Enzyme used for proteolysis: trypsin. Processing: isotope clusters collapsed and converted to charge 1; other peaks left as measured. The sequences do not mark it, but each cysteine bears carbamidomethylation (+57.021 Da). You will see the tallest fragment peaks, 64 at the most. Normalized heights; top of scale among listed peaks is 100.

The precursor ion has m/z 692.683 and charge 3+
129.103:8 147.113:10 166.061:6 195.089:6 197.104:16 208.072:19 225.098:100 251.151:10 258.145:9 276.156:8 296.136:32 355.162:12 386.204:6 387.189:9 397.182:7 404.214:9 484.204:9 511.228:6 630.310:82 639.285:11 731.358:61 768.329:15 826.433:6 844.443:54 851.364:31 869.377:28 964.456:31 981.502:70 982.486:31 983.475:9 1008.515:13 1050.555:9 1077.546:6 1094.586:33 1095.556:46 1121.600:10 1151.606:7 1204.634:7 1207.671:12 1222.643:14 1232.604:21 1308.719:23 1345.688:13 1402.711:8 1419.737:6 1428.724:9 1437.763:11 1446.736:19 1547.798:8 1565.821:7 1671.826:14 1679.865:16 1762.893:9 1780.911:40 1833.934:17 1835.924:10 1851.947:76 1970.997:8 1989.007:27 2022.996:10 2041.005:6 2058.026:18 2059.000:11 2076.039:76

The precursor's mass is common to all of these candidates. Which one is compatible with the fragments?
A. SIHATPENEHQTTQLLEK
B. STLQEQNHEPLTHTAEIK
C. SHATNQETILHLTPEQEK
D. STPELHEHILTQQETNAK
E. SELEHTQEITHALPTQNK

Which one? C, SHATNQETILHLTPEQEK. Series b and y, matched ions: 3 for A, 2 for B, 26 for C, 2 for D and 2 for E.

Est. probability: 0.99
Peak labels: 129.103 is y1-H2O, 147.113 is y1, 197.104 is a2, 225.098 is b2, 251.151 is LH internal, 258.145 is y2-H2O, 276.156 is y2, 296.136 is b3, 355.162 is PEQ internal, 386.204 is y3-H2O, 387.189 is y3-NH3, 397.182 is b4, 404.214 is y3, 484.204 is PEQE internal, 511.228 is b5, 630.310 is y5, 639.285 is b6, 731.358 is y6, 768.329 is b7, 826.433 is y7-H2O, 844.443 is y7, 851.364 is b8-H2O, 869.377 is b8, 964.456 is b9-H2O, 981.502 is y8, 1094.586 is y9, 1207.671 is y10, 1232.604 is b11, 1308.719 is y11, 1345.688 is b12, 1428.724 is b13-H2O, 1437.763 is y12, 1446.736 is b13, 1547.798 is y13-H2O, 1565.821 is y13, 1679.865 is y14, 1762.893 is y15-H2O, 1780.911 is y15, 1833.934 is y16-H2O, 1851.947 is y16, 1970.997 is y17-H2O, 1989.007 is y17, 2076.039 is precursor